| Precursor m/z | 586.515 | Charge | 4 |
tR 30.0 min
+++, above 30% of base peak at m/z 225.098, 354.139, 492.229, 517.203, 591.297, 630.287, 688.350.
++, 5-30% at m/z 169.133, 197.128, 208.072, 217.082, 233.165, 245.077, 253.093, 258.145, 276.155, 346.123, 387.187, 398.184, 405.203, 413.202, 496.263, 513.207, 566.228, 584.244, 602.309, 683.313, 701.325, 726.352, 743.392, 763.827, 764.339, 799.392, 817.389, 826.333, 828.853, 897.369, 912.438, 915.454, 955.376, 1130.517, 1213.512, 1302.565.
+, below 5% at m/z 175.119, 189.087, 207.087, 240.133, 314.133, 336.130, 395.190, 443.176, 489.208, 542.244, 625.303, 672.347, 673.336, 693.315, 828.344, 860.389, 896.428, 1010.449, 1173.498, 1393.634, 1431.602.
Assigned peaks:
276.16 y2 +EK
492.23 y4 +SE
591.30 y5 +V
688.35 y6 +P
817.39 y7 +E
1130.52 y10 +PTD
225.10 b2 +SH
354.14 b3 +E
517.20 b4 +Y
630.29 b5 +L
701.33 b6 +A
763.83 b13++
828.34 b14++ +E
258.15 y2-H2O
387.19 y3-H2O
764.34 y13-H2O++
207.09 b2-H2O
336.13 b3-H2O
683.31 b6-H2O
489.21 a4
169.13 PV-CO internal
189.09 TD-CO internal
197.13 PV internal
217.08 TD internal
245.08 DE internal
253.09 HD internal
314.13 DPT internal
346.12 TDE internal
398.18 PYH internal
413.20 EPVS internal
443.18 PTDE internal
513.21 PYHD internal
542.24 PVSEE internal
Possible sequences:
* SHEYLAPYHDPTDEPVSEEK (0.99)
Elemental formula: C103H147N25O38
Monoisotopic mass: 2342.0339 Da
Explained intensity: 70%
Bonds covered: 11 of 19
Protein match: Mitogen-activated protein kinase (SMACR_09127, A0A8S8ZEY7)
Residues: 295-314
Organism: Sordaria macrospora
Observed mass: 2342.031 Da
Termini: one end was not made by the enzyme
Residues the ladder does not order: S1-H2, P7-D10, P11-D13, S17-E18, E19-K20

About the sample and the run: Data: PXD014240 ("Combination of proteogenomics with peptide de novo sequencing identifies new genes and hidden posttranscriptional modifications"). The sample was prepared from Sordaria macrospora. Peptides were produced with trypsin as the protease.